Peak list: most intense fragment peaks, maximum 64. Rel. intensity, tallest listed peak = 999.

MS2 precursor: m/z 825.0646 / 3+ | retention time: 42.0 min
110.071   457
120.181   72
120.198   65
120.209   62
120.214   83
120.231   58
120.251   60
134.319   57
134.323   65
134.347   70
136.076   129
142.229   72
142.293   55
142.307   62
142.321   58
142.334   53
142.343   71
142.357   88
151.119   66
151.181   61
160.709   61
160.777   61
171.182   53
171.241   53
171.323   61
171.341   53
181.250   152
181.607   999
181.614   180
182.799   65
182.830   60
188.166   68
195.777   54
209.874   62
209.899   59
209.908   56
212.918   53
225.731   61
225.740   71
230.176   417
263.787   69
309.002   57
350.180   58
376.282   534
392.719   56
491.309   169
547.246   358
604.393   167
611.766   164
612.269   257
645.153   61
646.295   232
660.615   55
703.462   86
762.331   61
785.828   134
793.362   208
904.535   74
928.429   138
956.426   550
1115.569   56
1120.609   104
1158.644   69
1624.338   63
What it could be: {"(tmt)-EGN(deam)DFYHEMTDSNVIDK(tmt)": "fairly confident, 90%"}
Mods: a TMT 6/10/11-plex tag on the N-terminus, deamidation on N3 and a TMT 6/10/11-plex tag on K17
Matched intensity: 41%
Bond coverage: 11 of 16
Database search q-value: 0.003
Protein: ATP synthase subunit beta (atpD, P0ABB6)
Location: 186-202
Precursor neutral mass: 2472.172 Da
Order taken from the database: E1-D4, T10-D11, S12-N13
Ion assignments: 110.07: immonium H | 136.08: immonium Y | 376.28: y1 | 491.31: y2 | 547.25: b7^2+ | 604.39: y3 | 611.77: b8^2+ | 646.30: b4 | 703.46: y4 | 793.36: b5 | 904.54: y6 | 928.43: a6 | 956.43: b6 | 1120.61: y8

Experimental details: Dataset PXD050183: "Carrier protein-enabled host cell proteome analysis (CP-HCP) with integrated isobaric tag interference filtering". The sample is from Escherichia coli. Conditions of this sample: strain: DH5-alpha; material: cell lysate digest; medium: LB broth. Enzymatic digestion was performed using trypsin. Instrument = Orbitrap Fusion; fragmentation = HCD.